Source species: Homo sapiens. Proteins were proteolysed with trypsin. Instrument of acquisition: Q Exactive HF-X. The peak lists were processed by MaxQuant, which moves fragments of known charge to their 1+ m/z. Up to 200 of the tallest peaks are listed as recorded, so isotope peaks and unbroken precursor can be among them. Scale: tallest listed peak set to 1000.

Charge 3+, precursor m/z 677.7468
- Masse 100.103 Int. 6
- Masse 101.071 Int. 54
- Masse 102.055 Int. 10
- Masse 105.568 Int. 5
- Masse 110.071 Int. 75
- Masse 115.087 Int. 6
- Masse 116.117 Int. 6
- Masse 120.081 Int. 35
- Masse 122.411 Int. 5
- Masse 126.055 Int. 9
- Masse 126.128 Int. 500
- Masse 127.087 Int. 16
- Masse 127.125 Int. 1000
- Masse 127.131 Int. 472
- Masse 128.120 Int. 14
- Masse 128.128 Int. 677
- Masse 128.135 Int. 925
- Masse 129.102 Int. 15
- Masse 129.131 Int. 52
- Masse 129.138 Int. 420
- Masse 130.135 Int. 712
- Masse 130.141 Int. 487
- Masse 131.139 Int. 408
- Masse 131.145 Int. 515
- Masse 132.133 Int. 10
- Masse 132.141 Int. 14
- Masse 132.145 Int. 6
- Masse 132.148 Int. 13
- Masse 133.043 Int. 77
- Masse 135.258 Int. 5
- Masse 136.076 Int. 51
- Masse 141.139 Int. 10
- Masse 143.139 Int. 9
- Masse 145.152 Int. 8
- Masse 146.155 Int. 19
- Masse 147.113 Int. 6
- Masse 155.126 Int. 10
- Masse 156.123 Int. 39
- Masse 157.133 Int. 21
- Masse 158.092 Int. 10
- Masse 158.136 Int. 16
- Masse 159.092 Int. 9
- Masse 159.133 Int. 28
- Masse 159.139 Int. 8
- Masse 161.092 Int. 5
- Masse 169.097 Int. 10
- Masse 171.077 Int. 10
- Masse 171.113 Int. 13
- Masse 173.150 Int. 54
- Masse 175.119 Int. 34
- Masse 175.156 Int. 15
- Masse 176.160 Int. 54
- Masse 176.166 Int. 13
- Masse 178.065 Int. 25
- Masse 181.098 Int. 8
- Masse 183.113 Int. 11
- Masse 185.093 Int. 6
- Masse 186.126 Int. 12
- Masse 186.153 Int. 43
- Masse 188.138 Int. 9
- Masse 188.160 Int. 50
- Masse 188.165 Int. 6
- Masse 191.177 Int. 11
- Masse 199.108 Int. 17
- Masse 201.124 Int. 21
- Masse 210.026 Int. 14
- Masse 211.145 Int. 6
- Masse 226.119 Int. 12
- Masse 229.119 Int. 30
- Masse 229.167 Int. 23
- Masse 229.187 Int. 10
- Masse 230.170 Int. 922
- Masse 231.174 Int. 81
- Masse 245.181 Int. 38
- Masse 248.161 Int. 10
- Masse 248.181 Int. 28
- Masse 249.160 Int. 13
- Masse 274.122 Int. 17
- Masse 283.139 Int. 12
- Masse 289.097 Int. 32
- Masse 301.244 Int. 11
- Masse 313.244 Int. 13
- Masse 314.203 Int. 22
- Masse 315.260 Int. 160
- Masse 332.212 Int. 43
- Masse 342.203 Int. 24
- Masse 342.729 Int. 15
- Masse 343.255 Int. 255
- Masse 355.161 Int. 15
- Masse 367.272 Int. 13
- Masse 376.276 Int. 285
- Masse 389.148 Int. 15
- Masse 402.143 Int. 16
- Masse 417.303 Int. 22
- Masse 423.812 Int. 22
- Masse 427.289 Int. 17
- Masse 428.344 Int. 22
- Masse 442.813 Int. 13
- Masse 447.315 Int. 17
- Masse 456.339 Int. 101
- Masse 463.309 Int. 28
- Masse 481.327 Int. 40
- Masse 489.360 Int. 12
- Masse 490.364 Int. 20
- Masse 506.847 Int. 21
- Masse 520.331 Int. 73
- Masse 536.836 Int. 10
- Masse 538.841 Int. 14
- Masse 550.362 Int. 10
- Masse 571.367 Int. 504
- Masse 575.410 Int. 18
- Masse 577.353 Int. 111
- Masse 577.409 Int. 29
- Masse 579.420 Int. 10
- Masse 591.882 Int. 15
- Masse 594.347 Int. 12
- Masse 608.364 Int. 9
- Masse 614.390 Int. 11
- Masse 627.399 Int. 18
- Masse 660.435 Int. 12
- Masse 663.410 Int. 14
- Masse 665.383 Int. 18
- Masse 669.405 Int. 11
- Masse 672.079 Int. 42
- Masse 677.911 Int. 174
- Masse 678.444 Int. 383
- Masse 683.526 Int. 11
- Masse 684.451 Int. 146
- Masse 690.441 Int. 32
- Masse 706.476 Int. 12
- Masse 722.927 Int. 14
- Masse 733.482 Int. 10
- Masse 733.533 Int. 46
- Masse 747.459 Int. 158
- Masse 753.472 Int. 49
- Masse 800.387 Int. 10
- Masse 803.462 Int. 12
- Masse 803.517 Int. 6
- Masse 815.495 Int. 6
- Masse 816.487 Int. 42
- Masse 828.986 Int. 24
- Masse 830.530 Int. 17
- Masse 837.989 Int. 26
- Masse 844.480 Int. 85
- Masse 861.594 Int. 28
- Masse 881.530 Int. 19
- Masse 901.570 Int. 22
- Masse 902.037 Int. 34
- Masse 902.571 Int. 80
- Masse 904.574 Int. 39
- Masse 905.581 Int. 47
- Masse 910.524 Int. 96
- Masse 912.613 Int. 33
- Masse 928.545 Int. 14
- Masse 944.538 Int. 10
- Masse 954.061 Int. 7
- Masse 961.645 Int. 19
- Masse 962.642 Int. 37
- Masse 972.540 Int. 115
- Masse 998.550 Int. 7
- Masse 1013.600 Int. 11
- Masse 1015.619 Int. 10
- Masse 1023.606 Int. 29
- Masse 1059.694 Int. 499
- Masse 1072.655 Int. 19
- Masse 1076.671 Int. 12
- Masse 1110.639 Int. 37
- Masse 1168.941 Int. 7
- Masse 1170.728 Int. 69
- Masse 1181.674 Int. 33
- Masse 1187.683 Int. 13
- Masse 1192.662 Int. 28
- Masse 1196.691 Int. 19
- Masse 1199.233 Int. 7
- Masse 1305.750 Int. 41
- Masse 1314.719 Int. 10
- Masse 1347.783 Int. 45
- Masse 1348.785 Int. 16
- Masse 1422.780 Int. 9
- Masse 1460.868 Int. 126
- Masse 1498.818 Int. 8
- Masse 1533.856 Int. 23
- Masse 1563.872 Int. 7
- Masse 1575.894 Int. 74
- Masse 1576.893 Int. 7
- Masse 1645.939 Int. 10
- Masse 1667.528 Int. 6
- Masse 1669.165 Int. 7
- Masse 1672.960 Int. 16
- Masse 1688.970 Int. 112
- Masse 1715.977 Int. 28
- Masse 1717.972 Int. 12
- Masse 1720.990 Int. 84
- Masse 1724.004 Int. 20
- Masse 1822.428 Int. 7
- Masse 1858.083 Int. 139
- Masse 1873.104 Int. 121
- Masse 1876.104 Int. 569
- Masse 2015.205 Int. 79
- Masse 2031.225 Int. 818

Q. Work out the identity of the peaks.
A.
ion	m/z
immonium Q	101.071
tag reporter	126.128
tag reporter	127.125
tag reporter	127.131
tag reporter	128.128
tag reporter	128.135
tag reporter	129.131
tag reporter	129.138
tag reporter	130.135
tag reporter	130.141
tag reporter	131.139
tag reporter	131.145
tag reporter iso1	132.141
immonium C(cam)	133.043
tag ion	230.170
tag ion iso1	231.174
a1+	315.260
internal-IDL	342.203
b1+	343.255
y2++	367.272
y1+	376.276
internal-DLC(+57.02)	389.148
a2+	428.344
b2+	456.339
b3+	571.367
b4+	684.451
y2+	733.533
a5+	816.487
b5+	844.480
y3+	861.594
y4+	962.642
b6+	972.540
y5+	1059.694
y6-NH3+	1170.728
y7+	1347.783
y7+ iso1	1348.785
y8+	1460.868
y9+	1575.894
y9+ iso1	1576.893
y10+	1688.970
parent+	2031.225

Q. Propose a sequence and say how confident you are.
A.
* (+229.16)-LIDLC(+57.02)QPTQK(+229.16)K(+229.16): 99%

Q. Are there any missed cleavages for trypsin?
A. The count is 1, after K10.

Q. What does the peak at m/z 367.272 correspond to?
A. At m/z 367.272 the ion is y2++, which denotes the last 2 residues (KK), charge 2+.

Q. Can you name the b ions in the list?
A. b1, b2, b3, b4, b5 and b6.